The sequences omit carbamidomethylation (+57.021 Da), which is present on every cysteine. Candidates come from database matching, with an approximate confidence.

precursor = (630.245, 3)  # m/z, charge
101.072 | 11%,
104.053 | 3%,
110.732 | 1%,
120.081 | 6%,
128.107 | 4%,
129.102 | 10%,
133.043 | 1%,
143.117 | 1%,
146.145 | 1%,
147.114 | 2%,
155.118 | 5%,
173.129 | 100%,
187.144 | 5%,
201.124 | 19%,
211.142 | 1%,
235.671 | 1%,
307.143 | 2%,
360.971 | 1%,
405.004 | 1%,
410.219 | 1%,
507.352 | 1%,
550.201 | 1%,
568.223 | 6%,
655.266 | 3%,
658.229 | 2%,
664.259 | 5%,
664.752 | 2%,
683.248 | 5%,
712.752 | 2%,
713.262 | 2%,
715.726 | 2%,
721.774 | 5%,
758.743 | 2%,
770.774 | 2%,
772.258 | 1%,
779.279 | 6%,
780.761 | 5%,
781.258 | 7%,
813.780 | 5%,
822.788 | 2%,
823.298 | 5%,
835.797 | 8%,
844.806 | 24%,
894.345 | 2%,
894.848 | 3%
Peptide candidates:
  TVMDDFAQFLDTCCK and a calcium ion in place of two protons (+37.947 Da), position not fixed by the fragments (0.90)
Precursor neutral mass: 1887.713 Da
Peak assignments: 101.072: Imm-Q | 104.053: Imm-M | 120.081: Imm-F | 129.102: y1-H2O | 133.043: Imm-C(cam) | 147.114: y1 | 173.129: a2 | 201.124: b2 | 307.143: y2 | 568.223: y4 | 683.248: y5 | 713.262: y11-NH3²⁺ | 721.774: y11²⁺ | 770.774: y12-NH3²⁺ | 779.279: y12²⁺ | 835.797: y13-H2O²⁺ | 844.806: y13²⁺ | 894.345: y14²⁺

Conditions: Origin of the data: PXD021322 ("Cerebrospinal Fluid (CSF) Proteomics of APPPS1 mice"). In terms of species, the sample is from Mus musculus. Experimental condition: material: cerebrospinal fluid; time: adult. Protein digestion was performed with trypsin. For these measurements the instrument was Q Exactive and fragmentation was done by HCD.